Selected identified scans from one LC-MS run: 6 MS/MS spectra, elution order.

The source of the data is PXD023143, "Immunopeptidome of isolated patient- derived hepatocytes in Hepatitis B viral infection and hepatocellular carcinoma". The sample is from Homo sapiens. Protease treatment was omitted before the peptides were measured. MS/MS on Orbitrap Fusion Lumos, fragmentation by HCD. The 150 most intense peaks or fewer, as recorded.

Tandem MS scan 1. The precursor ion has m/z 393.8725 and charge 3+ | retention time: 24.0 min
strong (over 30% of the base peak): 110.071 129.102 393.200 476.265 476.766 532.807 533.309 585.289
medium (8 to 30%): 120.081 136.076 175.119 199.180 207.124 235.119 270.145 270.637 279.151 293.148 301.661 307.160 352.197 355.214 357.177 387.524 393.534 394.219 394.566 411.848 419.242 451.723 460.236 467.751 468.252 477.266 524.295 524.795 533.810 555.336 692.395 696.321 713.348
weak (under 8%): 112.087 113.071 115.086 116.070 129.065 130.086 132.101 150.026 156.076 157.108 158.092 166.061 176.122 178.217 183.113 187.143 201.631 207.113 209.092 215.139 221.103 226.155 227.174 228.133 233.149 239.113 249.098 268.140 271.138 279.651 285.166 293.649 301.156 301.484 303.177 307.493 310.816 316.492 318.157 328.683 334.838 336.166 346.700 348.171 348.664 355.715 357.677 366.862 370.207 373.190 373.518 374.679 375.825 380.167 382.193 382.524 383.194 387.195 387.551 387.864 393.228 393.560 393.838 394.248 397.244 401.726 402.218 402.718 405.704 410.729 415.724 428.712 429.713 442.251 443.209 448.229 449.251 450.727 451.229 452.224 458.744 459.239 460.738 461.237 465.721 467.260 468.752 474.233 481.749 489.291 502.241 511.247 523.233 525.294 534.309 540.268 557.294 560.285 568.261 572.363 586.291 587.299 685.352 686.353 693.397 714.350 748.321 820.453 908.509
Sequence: QRYHQPHTL
How sure: 0.99
Backbone bonds with an ion: 7 of 8
Assignments:
imm. H: 110.071
imm. R-NH3: 112.087
y1: 132.101
imm. Y: 136.076
y2-H2O: 215.139
y2: 233.149
b2-NH3: 268.140
b2: 285.166
b4++: 293.148
b4++ isotope: 293.649
internal-PHT-H2O: 318.157
internal-PHT: 336.166
b5-H2O++: 348.171
b5-NH3++: 348.664
y3-H2O: 352.197
b5++: 357.177
b5++ isotope: 357.677
y3: 370.207
parent-H2O+++: 387.864
b6++: 405.704
b3: 448.229
y4-H2O: 449.251
b7-NH3++: 465.721
y4: 467.260
b7++: 474.233
a4: 557.294
b4-NH3: 568.261
b4: 585.289
b4 isotope: 586.291
b4 2nd isotope: 587.299
a5: 685.352
a5 isotope: 686.353
b5-NH3: 696.321
b5: 713.348
b5 isotope: 714.350

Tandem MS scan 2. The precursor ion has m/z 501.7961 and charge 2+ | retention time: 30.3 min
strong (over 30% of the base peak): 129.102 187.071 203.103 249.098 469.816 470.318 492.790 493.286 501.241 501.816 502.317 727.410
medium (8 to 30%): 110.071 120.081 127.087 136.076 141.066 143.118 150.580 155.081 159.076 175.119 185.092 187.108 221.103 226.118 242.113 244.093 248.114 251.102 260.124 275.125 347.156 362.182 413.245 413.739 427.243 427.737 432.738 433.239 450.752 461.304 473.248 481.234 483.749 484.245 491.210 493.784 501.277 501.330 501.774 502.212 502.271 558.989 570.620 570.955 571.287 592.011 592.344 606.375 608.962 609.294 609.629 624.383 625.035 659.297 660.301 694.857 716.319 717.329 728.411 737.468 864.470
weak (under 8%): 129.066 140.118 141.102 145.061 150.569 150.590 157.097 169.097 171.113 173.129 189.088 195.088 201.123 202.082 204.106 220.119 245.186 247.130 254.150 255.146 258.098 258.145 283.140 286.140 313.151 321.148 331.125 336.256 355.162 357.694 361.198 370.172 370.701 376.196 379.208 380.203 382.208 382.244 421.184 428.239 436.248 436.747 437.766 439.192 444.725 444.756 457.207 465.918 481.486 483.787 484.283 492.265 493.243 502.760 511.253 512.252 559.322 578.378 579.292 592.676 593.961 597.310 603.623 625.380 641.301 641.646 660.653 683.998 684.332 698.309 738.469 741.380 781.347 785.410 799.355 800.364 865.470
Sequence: QHLGKGHLL
How sure: 0.98
Backbone bonds with an ion: 6 of 8
Assignments:
imm. H: 110.071
y2: 245.186
b2-H2O: 248.114
b2-NH3: 249.098
b3-H2O: 361.198
b3-NH3: 362.182
b7-H2O++: 370.701
b3: 379.208
internal-GKGH: 380.203
y3: 382.244
b8-H2O++: 427.243
b8-NH3++: 427.737
b8-NH3++ isotope: 428.239
b8++: 436.248
b8++ isotope: 436.747
y8++: 437.766
parent-H2O++: 492.790
parent-NH3++: 493.286
parent-NH3++ isotope: 493.784
y6: 624.383
y7: 737.468
y7 isotope: 738.469
b7-NH3: 741.380

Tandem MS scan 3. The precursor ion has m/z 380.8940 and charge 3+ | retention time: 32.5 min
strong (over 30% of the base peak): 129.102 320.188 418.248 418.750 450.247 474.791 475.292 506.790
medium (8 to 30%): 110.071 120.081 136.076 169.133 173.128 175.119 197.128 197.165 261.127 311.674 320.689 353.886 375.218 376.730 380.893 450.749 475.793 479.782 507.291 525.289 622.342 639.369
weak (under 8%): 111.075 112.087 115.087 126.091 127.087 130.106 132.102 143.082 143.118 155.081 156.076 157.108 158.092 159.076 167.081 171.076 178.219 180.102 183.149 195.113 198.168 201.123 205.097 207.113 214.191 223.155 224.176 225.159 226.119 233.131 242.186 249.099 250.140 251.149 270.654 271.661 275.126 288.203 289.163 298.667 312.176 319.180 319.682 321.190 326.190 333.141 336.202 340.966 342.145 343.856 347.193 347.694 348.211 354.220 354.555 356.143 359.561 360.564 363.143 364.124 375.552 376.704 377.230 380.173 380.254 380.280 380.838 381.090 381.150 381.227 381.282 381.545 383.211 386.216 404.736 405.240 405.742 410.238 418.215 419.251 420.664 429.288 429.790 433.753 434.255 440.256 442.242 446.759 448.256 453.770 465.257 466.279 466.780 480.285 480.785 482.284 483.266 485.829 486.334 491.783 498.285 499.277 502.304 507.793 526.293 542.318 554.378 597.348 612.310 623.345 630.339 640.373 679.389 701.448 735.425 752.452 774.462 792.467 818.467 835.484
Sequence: KIM(ox)LPPRNR
How sure: 0.99
Backbone bonds with an ion: 7 of 8
Assignments:
imm. R-NH3: 112.087
y1-H2O: 157.108
y1-NH3: 158.092
y1: 175.119
b3++: 195.113
a2: 214.191
b2-H2O: 224.176
b2-NH3: 225.159
internal-IM(ox)-CO: 233.131
b2: 242.186
internal-IM(ox): 261.127
y4++: 271.661
y2: 289.163
y5-NH3++: 311.674
y5-NH3++ isotope: 312.176
y5++: 320.188
y5++ isotope: 320.689
y5++ 2nd isotope: 321.190
parent-CH4SO+++: 359.561
parent-NH3+++: 375.218
parent-NH3+++ isotope: 375.552
y6++: 376.730
y6++ isotope: 377.230
parent+++: 380.893
parent+++ isotope: 381.227
b7-NH3++: 418.248
b7-NH3++ isotope: 418.750
b7-NH3++ 2nd isotope: 419.251
y7++: 450.247
y7++ isotope: 450.749
internal-PPRN: 465.257
y8-CH4SO++: 474.791
y8-CH4SO++ isotope: 475.292
y8-CH4SO++ 2nd isotope: 475.793
b4: 502.304
y8++: 506.790
y8++ isotope: 507.291
y8++ 2nd isotope: 507.793
y4-NH3: 525.289
y4-NH3 isotope: 526.293
y4: 542.318
y5-NH3: 622.342
y5-NH3 isotope: 623.345
y5: 639.369
y5 isotope: 640.373
b6-NH3: 679.389
y6-NH3: 735.425
y6: 752.452
b7-NH3: 835.484

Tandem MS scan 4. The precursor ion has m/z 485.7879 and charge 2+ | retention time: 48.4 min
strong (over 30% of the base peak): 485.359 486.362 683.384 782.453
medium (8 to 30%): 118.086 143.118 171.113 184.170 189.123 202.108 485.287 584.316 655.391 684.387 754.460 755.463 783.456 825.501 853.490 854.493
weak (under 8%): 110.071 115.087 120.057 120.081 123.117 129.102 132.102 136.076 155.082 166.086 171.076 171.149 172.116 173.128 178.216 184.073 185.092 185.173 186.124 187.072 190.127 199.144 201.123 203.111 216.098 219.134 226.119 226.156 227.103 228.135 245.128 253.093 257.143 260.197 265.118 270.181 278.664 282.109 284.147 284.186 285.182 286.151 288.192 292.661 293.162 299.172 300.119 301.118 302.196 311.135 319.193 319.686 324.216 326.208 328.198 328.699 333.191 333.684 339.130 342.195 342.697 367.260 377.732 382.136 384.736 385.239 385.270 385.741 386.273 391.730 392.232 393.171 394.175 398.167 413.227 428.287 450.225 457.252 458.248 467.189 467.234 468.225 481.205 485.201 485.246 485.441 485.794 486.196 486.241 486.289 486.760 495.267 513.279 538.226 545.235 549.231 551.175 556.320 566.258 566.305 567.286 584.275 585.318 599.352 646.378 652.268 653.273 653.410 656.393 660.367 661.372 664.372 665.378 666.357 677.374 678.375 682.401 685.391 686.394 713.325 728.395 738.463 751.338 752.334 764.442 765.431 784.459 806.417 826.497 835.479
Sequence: ERVQAVVAV
How sure: 0.99
Backbone bonds with an ion: 6 of 8
Assignments:
y1: 118.086
y2-H2O: 171.113
internal-VV-CO: 171.149
y2-H2O isotope: 172.116
y2: 189.123
y2 isotope: 190.127
internal-VV: 199.144
internal-VQ: 228.135
b4++: 257.143
y3-H2O: 270.181
b5-NH3++: 284.147
b2: 286.151
y3: 288.192
b5++: 292.661
b5++ isotope: 293.162
internal-VQA: 299.172
b6-H2O++: 333.191
b6-NH3++: 333.684
b6++: 342.195
b6++ isotope: 342.697
b7++: 391.730
b7++ isotope: 392.232
a4: 485.287
b4-H2O: 495.267
b4: 513.279
a5: 556.320
b5-H2O: 566.305
b5-NH3: 567.286
b5: 584.316
b5 isotope: 585.318
a6: 655.391
a6 isotope: 656.393
b6-H2O: 665.378
b6-NH3: 666.357
b6: 683.384
b6 isotope: 684.387
b6 2nd isotope: 685.391
a7: 754.460
a7 isotope: 755.463
b7-H2O: 764.442
b7-NH3: 765.431
b7: 782.453
b7 isotope: 783.456
b7 2nd isotope: 784.459
a8: 825.501
a8 isotope: 826.497
b8-H2O: 835.479
b8: 853.490
b8 isotope: 854.493

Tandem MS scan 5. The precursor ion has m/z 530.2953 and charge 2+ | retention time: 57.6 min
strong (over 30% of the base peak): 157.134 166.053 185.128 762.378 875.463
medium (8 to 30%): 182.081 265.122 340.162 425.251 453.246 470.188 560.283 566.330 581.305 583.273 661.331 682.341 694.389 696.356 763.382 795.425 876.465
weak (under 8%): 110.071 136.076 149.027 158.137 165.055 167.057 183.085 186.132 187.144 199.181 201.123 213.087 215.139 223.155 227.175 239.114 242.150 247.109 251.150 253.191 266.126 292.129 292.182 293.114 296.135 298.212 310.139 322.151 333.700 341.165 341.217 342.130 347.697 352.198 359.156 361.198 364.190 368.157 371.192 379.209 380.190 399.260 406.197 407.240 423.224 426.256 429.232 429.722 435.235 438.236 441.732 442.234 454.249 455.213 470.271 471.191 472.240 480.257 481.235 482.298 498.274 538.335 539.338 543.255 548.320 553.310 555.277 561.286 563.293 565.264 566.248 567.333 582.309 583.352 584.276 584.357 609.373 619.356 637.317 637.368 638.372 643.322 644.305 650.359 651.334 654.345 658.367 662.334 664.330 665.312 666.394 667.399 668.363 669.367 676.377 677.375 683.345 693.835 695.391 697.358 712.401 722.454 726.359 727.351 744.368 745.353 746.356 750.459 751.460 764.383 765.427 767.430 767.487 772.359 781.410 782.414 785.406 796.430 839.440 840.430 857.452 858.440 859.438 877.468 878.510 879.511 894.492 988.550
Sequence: AIITTHLQY
How sure: 0.99
Backbone bonds with an ion: 8 of 8
Assignments:
imm. H: 110.071
imm. Y: 136.076
a2: 157.134
a2 isotope: 158.137
y1: 182.081
y1 isotope: 183.085
b2: 185.128
b2 isotope: 186.132
internal-IT-CO: 187.144
internal-II-CO: 199.181
internal-IT: 215.139
internal-HL-CO: 223.155
internal-II: 227.175
internal-TH: 239.114
internal-LQ: 242.150
internal-HL: 251.150
y2-H2O: 292.129
y2-NH3: 293.114
b3: 298.212
y2: 310.139
internal-TTH-H2O: 322.151
internal-TTH: 340.162
internal-TTH isotope: 341.165
internal-THL: 352.198
internal-HLQ: 379.209
b4: 399.260
y3-NH3: 406.197
y3: 423.224
y7-H2O++: 429.232
y7-NH3++: 429.722
y7++: 438.236
internal-ITTH: 453.246
internal-ITTH isotope: 454.249
internal-THLQ: 480.257
b5-H2O: 482.298
y4-NH3: 543.255
y4: 560.283
y4 isotope: 561.286
a6: 609.373
b6-H2O: 619.356
b6: 637.368
b6 isotope: 638.372
y5-H2O: 643.322
y5-NH3: 644.305
y5: 661.331
y5 isotope: 662.334
a7: 722.454
y6-H2O: 744.368
y6-NH3: 745.353
y6-NH3 isotope: 746.356
b7: 750.459
b7 isotope: 751.460
y6: 762.378
y6 isotope: 763.382
y6 2nd isotope: 764.383
y7-H2O: 857.452
y7-NH3: 858.440
y7-NH3 isotope: 859.438
y7: 875.463
y7 isotope: 876.465
y7 2nd isotope: 877.468
b8: 878.510
b8 isotope: 879.511
y8: 988.550
Further peaks fit a co-eluting peptide: IPDEQIVVM(ox) (2+), giving y1 166.053, y2 265.122, y3 364.190, b4 455.213, b5 583.273, b6 696.356, b7 795.425, b8 894.492

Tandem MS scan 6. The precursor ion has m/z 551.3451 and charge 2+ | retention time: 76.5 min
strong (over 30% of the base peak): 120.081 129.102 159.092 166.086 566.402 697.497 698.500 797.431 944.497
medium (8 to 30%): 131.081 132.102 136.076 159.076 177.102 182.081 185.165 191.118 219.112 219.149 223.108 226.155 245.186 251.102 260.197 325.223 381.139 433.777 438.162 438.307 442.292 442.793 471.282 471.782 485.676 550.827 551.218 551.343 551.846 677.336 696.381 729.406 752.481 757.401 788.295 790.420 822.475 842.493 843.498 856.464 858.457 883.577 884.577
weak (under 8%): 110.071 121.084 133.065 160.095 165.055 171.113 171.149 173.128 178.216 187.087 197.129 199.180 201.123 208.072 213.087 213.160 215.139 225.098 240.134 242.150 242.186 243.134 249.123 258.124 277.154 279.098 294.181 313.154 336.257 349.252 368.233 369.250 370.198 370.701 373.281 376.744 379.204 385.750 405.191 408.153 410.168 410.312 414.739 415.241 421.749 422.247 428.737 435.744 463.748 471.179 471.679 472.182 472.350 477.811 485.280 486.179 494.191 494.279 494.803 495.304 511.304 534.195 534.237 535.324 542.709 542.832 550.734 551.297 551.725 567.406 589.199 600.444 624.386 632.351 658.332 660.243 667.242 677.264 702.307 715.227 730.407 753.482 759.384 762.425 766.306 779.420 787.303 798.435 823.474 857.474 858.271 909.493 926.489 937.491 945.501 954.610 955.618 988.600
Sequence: FAWPKVLKI
How sure: 0.99
Backbone bonds with an ion: 8 of 8
Assignments:
imm. F: 120.081
imm. F isotope: 121.084
y1: 132.102
imm. W: 159.092
imm. W isotope: 160.095
a2: 191.118
b2: 219.112
y2-H2O: 242.186
y2: 260.197
internal-PKV: 325.223
y6++: 349.252
y3: 373.281
b3: 405.191
b7++: 421.749
b7++ isotope: 422.247
y7-NH3++: 433.777
internal-PKVL: 438.307
y7++: 442.292
y7++ isotope: 442.793
y4: 472.350
y8++: 477.811
internal-WPKV: 511.304
parent-NH3++: 542.832
parent++: 551.343
parent++ isotope: 551.846
internal-PKVLK: 566.402
internal-PKVLK isotope: 567.406
y5: 600.444
y6: 697.497
y6 isotope: 698.500
b6: 729.406
b6 isotope: 730.407
b7: 842.493
b7 isotope: 843.498
y7: 883.577
y7 isotope: 884.577
y8: 954.610
y8 isotope: 955.618